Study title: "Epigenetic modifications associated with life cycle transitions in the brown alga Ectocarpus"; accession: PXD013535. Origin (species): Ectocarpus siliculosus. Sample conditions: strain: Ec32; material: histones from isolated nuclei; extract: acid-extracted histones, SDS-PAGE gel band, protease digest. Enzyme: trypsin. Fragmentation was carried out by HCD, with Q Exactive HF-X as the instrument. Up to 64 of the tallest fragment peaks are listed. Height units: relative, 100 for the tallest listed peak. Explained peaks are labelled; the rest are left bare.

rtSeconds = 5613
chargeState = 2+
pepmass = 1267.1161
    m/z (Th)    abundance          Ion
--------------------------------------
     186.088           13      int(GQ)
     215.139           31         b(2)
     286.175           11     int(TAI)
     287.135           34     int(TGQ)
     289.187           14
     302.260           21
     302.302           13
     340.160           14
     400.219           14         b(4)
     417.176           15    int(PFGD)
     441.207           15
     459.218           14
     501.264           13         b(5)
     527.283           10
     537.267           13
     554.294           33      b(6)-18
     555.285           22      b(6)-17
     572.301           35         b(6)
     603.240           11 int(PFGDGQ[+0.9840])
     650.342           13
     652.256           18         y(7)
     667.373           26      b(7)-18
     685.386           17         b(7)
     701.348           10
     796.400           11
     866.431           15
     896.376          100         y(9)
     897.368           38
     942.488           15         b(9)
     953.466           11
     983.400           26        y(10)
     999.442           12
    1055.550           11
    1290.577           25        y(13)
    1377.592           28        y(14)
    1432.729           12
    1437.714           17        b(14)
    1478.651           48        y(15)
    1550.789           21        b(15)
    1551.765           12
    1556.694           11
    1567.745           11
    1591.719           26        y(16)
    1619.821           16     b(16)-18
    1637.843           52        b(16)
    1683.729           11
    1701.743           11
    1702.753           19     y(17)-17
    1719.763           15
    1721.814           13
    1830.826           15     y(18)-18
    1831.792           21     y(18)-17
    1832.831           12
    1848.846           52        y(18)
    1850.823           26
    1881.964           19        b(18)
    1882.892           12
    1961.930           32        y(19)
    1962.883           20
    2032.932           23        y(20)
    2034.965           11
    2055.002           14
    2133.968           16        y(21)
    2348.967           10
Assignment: LTGQTAIEQLTSGHLSPFGDGQ[+0.9840]GAF (strong)
Chemical formula: C111H169N29O39; Calculated mass: 2532.2132 Da; Precursor error: +1.7 ppm; Explained intensity: 66%; Backbone bonds with an ion: 13 of 24; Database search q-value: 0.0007; Organism: Ectocarpus siliculosus; Neutral mass: 2532.218 Da